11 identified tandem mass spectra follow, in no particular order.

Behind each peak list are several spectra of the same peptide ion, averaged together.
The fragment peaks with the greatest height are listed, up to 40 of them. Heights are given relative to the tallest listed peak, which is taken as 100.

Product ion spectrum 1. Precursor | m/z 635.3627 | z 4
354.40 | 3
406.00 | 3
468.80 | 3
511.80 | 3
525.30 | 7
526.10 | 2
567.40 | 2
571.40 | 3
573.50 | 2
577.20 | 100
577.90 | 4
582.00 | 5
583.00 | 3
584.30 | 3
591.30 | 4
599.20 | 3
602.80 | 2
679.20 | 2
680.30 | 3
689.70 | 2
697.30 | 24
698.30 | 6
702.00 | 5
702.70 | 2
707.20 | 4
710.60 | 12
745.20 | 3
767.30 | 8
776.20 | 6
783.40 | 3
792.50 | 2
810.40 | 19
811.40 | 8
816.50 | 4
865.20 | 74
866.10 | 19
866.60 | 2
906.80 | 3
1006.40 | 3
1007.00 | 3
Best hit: IVLEEIIPVIQELINDPAQHVR, 99%
Calculated monoisotopic mass: 2537.4217 Da
Protein's organism: Schizosaccharomyces pombe
Identified fragments:
y15(3+): 577.20
b5: 584.30
b6: 697.30
b6 13C: 698.30
y6: 707.20
y12(2+): 710.60
b7: 810.40
b7 13C: 811.40
y14(2+): 816.50
y15(2+): 865.20
b9: 1006.40

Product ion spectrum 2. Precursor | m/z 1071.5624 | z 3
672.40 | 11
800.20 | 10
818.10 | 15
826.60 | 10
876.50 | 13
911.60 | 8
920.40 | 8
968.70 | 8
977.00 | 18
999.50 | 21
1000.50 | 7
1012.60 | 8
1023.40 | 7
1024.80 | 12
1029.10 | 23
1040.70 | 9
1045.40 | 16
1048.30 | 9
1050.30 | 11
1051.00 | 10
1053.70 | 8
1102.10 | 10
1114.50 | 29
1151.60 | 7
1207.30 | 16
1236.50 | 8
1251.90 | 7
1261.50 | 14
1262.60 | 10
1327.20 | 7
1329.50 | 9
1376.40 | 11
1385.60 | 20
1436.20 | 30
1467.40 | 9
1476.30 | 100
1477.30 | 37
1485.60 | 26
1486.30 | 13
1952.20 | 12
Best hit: SLPLTQASITNFYESSLVFSNLQDLTVPK, 90%
Calculated monoisotopic mass: 3211.6653 Da
Protein's organism: Schizosaccharomyces pombe
Identified fragments:
y6: 672.40
y7: 800.20
b15-18(2+): 818.10
b15(2+): 826.60
b9: 911.60
b18(2+): 977.00
b10: 1012.60
b19(2+): 1050.30
y10: 1114.50
y20(2+): 1151.60
b22(2+): 1207.30
y22(2+): 1251.90
y11: 1261.50
y11 13C: 1262.60
b25-18(2+): 1376.40
b25(2+): 1385.60
b26(2+): 1436.20
b27-18(2+): 1476.30
b27(2+): 1485.60

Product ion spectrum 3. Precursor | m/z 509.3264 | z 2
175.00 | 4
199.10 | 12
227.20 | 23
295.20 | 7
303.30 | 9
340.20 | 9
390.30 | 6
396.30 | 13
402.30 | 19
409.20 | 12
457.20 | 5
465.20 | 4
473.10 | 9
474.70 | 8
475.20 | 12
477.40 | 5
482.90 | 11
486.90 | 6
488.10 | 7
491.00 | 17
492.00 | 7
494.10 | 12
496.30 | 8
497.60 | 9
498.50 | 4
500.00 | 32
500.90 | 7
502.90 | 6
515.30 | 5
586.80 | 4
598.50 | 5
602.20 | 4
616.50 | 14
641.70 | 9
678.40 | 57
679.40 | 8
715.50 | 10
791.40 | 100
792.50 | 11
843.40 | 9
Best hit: LLLYIVQR, 99%
Calculated monoisotopic mass: 1016.6383 Da
Protein's organism: Schizosaccharomyces pombe
Identified fragments:
y1: 175.00
a2: 199.10
b2: 227.20
y2: 303.30
b3: 340.20
y6(2+): 396.30
y3: 402.30
p-18(2+): 500.00
y4: 515.30
b5-18: 598.50
b5: 616.50
y5: 678.40
y5 13C: 679.40
b6: 715.50
y6: 791.40
y6 13C: 792.50
b7: 843.40

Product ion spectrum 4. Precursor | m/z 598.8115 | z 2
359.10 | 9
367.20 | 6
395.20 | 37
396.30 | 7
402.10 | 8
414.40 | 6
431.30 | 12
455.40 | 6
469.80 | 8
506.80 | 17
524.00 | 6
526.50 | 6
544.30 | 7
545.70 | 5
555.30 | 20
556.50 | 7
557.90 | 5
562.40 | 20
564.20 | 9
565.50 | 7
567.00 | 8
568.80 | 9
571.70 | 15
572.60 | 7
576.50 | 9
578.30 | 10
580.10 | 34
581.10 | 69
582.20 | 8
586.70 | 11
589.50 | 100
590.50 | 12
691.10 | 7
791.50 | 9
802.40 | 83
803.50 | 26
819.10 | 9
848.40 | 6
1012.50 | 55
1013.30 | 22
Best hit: SPPLPEVESNK, 90%
Calculated monoisotopic mass: 1195.6085 Da
Protein's organism: Schizosaccharomyces pombe
Identified fragments:
a4: 367.20
b4: 395.20
b4 13C: 396.30
y9(2+): 506.80
y10(2+): 555.30
y5: 576.50
p-18(2+): 589.50
y7: 802.40
y7 13C: 803.50
y9: 1012.50

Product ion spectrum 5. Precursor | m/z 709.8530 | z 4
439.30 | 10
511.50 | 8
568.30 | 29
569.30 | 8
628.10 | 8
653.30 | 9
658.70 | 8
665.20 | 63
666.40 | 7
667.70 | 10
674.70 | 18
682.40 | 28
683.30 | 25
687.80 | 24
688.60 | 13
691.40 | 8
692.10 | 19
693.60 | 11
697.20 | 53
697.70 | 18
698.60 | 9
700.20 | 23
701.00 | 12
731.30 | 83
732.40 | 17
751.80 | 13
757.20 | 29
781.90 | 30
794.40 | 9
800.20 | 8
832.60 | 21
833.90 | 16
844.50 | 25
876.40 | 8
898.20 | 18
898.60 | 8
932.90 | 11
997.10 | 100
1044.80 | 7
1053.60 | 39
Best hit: SALFATHIEDLHNITSNQLYETYR, 90%
Calculated monoisotopic mass: 2835.3828 Da
Protein's organism: Schizosaccharomyces pombe
Identified fragments:
y3: 439.30
y4: 568.30
y4 13C: 569.30
b18(3+): 665.20
y5: 731.30
y5 13C: 732.40
b14(2+): 781.90
b15(2+): 832.60
y6: 844.50
y14(2+) or b16(2+): 876.40
b17(2+): 932.90
b18(2+): 997.10
b19-18(2+): 1044.80
b19(2+): 1053.60

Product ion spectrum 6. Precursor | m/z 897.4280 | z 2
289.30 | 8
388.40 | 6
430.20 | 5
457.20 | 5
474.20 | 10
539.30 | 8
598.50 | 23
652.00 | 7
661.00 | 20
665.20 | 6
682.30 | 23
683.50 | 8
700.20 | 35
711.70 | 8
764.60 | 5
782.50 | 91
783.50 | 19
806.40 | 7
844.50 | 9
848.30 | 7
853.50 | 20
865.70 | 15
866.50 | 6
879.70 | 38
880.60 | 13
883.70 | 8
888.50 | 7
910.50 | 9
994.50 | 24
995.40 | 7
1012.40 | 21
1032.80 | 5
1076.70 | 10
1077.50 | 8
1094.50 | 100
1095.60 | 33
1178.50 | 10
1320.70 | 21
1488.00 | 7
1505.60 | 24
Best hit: Q(pyro)NM(ox)TPEPSQPSPLVNR, 99%
Calculated monoisotopic mass: 1792.8414 Da
Protein's organism: Schizosaccharomyces pombe
Identified fragments:
y2: 289.30
y3: 388.40
b4-17: 457.20
b4: 474.20
y5: 598.50
y12-18(2+): 652.00
y12(2+): 661.00
b6-18: 682.30
b6: 700.20
y13(2+): 711.70
y7-18: 764.60
y7: 782.50
y7 13C: 783.50
p-18(2+): 888.50
y8: 910.50
b9-18: 994.50
b9: 1012.40
y10-18: 1076.70
y10-18 13C: 1077.50
y10: 1094.50
y10 13C: 1095.60
b11-18: 1178.50
y12: 1320.70
b14: 1505.60

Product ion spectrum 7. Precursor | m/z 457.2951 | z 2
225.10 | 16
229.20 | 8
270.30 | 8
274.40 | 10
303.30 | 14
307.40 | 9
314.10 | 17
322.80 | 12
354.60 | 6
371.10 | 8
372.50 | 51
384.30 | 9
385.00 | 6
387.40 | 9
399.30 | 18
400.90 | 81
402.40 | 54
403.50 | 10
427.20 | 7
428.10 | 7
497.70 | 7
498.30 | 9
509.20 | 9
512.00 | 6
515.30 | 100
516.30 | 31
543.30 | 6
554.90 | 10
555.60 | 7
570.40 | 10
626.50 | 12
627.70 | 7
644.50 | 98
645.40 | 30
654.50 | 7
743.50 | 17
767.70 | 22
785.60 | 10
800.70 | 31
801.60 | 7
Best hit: LGVEIVRK, 99%
Calculated monoisotopic mass: 912.5757 Da
Protein's organism: Schizosaccharomyces pombe
Identified fragments:
b3: 270.30
y2: 303.30
y5(2+): 322.80
y6(2+): 372.50
y3-18 or b7(2+): 384.30
b4: 399.30
y7(2+): 400.90
y3: 402.40
y3 13C: 403.50
y4: 515.30
y4 13C: 516.30
y5-18: 626.50
y5: 644.50
y5 13C: 645.40
y6: 743.50
b7: 767.70
y7: 800.70
y7 13C: 801.60

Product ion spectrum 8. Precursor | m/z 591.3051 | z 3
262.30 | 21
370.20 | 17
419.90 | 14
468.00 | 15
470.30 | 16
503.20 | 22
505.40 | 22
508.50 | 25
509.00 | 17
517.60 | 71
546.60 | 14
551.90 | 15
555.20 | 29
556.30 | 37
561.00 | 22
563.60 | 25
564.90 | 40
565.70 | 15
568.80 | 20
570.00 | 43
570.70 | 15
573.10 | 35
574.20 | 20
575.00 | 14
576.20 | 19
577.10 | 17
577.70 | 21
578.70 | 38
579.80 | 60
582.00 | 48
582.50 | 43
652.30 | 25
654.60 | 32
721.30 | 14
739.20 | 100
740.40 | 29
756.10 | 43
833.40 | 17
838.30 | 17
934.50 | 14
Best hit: LTHIPTGITVSM(ox)QDSR, 99%
Calculated monoisotopic mass: 1770.8934 Da
Protein's organism: Schizosaccharomyces pombe
Identified fragments:
y2: 262.30
y6(2+): 370.20
y7(2+): 419.90
b9(2+): 468.00
y8(2+): 470.30
y4: 505.40
b10-18(2+): 508.50
b10(2+): 517.60
b11-18(2+): 551.90
y10(2+): 555.20
b11(2+): 561.00
y5: 652.30
y12(2+): 654.60
y6-18: 721.30
y6: 739.20
b14(2+): 756.10
b8: 833.40
y7: 838.30
b9: 934.50

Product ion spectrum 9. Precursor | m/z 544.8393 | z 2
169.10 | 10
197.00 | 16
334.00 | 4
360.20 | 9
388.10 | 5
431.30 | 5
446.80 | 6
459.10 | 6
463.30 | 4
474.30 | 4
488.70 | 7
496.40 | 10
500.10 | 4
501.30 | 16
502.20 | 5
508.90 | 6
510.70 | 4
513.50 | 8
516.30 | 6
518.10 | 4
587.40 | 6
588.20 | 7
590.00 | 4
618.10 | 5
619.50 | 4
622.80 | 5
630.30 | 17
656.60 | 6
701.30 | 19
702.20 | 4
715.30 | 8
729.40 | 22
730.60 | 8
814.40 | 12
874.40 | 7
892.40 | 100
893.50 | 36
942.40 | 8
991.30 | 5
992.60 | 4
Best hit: PVYVELIKK, 99%
Calculated monoisotopic mass: 1087.6641 Da
Protein's organism: Schizosaccharomyces pombe
Identified fragments:
a2: 169.10
b2: 197.00
b3: 360.20
y3: 388.10
y7(2+): 446.80
b4: 459.10
y8(2+): 496.40
y4: 501.30
y4 13C: 502.20
b5: 588.20
y5: 630.30
b6: 701.30
b6 13C: 702.20
y6: 729.40
y6 13C: 730.60
b7: 814.40
y7-18: 874.40
y7: 892.40
y7 13C: 893.50
b8: 942.40

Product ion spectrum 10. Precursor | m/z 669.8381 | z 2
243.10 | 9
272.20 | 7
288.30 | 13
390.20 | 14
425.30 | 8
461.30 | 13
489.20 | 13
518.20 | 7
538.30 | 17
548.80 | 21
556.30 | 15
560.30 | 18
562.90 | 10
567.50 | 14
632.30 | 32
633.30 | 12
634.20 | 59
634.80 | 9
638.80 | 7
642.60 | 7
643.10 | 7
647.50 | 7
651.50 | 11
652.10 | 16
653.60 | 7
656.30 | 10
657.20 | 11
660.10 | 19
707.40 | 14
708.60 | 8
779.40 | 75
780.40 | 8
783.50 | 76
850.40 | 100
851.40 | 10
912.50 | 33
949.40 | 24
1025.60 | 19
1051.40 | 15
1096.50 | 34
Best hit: LEFVAFNDDIR, 99%
Calculated monoisotopic mass: 1337.6616 Da
Protein's organism: Schizosaccharomyces pombe
Identified fragments:
b2: 243.10
y2: 288.30
b3: 390.20
a4: 461.30
b4: 489.20
y4: 518.20
y9(2+): 548.80
b5: 560.30
y5: 632.30
y5 13C: 633.30
b6: 707.40
b6 13C: 708.60
y6: 779.40
y6 13C: 780.40
y7: 850.40
y7 13C: 851.40
y8: 949.40
b9: 1051.40
y9: 1096.50

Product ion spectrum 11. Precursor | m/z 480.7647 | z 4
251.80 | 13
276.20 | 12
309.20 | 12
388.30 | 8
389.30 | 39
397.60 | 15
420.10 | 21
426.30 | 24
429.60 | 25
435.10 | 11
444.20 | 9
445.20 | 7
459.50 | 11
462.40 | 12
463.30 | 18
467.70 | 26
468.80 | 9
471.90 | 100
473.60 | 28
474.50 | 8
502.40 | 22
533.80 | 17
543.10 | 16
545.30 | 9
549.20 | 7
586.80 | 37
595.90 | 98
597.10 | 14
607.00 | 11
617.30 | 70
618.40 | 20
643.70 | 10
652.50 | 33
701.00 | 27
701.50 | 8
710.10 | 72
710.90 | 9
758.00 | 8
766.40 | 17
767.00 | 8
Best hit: QEMIDIIETIFRGARK, 90%
Calculated monoisotopic mass: 1919.0299 Da
Protein's organism: Schizosaccharomyces pombe
Identified fragments:
b3: 389.30
b4: 502.40
y14-18(3+): 549.20
y10(2+): 595.90
b5: 617.30
b5 13C: 618.40
y11(2+): 652.50
y12(2+): 710.10

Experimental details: Species: Schizosaccharomyces pombe. MS/MS fragmentation: CID. Low-resolution MS/MS; allow 0.5 m/z on fragment masses.